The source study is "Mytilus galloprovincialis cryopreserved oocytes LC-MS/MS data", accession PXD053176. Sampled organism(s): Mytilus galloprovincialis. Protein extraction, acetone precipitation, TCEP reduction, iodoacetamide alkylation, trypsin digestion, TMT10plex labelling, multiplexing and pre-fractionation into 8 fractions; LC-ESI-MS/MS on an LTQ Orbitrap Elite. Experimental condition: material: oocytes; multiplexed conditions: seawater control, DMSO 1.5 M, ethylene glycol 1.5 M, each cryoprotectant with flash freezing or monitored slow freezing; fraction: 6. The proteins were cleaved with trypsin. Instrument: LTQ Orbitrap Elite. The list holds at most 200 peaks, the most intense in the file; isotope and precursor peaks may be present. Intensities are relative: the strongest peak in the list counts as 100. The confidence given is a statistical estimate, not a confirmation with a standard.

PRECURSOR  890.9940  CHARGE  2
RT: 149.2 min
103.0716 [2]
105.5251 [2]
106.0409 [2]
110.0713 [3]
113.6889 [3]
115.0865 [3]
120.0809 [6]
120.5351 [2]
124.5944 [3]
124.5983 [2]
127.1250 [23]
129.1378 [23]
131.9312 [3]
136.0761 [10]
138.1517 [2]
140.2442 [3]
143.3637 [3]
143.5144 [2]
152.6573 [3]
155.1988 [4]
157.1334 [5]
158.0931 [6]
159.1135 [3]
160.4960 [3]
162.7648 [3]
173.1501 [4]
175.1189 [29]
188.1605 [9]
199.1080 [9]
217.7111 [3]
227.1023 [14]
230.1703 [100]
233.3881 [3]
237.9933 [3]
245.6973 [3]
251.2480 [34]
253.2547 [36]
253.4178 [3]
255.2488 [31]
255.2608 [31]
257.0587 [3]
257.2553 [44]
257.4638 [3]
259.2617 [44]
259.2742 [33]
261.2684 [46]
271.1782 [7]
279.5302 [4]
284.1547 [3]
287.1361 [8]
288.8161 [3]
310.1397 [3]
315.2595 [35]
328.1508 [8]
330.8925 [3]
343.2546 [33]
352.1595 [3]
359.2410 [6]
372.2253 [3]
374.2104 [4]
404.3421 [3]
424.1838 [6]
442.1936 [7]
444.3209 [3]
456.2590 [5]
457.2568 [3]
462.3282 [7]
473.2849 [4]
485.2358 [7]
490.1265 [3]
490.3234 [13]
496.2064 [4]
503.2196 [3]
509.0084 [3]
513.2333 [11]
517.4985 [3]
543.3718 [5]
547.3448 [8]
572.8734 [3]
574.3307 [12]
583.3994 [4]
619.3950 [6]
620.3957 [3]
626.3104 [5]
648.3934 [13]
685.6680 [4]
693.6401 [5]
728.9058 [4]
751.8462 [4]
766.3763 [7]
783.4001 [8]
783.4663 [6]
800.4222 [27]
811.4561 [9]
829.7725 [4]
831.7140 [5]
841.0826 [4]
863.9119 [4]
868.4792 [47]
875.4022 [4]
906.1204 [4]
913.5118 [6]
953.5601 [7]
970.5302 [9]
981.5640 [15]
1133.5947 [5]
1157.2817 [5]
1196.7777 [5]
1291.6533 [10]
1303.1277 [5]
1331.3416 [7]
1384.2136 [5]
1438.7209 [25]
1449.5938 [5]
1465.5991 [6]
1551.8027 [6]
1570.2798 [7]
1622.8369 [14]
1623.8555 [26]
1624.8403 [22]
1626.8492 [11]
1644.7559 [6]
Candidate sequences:
1) (+229.16)-LFGTYGIPETNALR - 0.99
Elemental formula: C79[13C]4H130N19[15N]O23
Theoretical neutral mass: 1779.9722 Da
Mass error: +0.7 ppm
Explained intensity: 44%
Backbone bonds with an ion: 11 of 13
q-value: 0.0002
Neutral mass: 1779.973 Da
Residues whose order the peaks leave open: P8-E9, A12-L13
Matched peaks: 120.08 (F immonium), 127.13 (reporter), 129.14 (reporter), 136.08 (Y immonium), 158.09 (y1-NH3), 175.12 (y1), 230.17 (tag ion), 271.18 (y2-NH3), 287.14 (int. TNA), 310.14 (int. PET-H2O), 315.26 (a1), 328.15 (int. PET), 343.25 (b1), 359.24 (y3), 442.19 (int. PETN), 456.26 (y4-NH3), 457.26 (y8++), 462.33 (a2), 473.28 (y4), 490.32 (b2), 513.23 (int. PETNA), 547.34 (b3), 574.33 (y5), 620.40 (a4), 626.31 (int. PETNAL), 648.39 (b4), 783.40 (y7-NH3), 783.47 (a5), 800.42 (y7), 811.46 (b5), 868.48 (b6), 913.51 (y8), 970.53 (y9), 981.56 (b7), 1133.59 (y10), 1438.72 (y13)